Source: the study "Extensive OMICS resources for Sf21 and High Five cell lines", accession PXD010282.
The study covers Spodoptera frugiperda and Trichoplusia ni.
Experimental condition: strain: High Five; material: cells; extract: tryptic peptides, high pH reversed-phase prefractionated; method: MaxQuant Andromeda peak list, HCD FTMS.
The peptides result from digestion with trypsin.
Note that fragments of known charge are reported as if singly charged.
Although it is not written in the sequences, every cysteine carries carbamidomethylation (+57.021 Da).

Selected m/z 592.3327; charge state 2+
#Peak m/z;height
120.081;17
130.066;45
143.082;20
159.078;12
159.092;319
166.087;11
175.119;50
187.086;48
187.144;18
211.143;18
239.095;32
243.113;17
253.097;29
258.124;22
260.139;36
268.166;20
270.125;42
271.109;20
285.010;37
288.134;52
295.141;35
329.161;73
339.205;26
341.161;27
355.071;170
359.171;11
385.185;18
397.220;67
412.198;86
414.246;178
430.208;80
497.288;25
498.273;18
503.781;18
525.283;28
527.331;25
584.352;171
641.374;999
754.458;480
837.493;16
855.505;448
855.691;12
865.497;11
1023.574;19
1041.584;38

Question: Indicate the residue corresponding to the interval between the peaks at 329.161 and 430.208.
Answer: A gap of 101.047 fits threonine (T), residue mass 101.048.

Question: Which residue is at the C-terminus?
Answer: It is arginine (R).

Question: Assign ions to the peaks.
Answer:
y1	175.119
y4	414.246
y5	527.331
y6	584.352
y7	641.374
y8	754.458
y9	855.505
y10	1041.584
b2	143.082
b3	329.161
b4	430.208
y4-NH3	397.220
y9-H2O	837.493
y10-H2O	1023.574
b4-H2O	412.198
b5-H2O	525.283
internal-LP	211.143
internal-AW	258.124
internal-WT-CO	260.139
internal-GLP	268.166
internal-WT-H2O	270.125
internal-WT	288.134
internal-GLPA	339.205
internal-AWT-H2O	341.161
internal-AWT	359.171
immonium W	159.092

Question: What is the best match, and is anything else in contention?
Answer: AAWTLGGLPAAR
How sure: very high

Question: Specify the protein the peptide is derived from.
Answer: Uncharacterized protein LOC113493393 (LOC113493393, A0A7E5VFT7, Trichoplusia ni), residues 234 to 245.

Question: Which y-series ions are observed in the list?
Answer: y1, y4, y5, y6, y7, y8, y9 and y10.

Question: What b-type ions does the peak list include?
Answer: b2, b3 and b4.

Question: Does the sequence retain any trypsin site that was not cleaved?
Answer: No missed cleavages.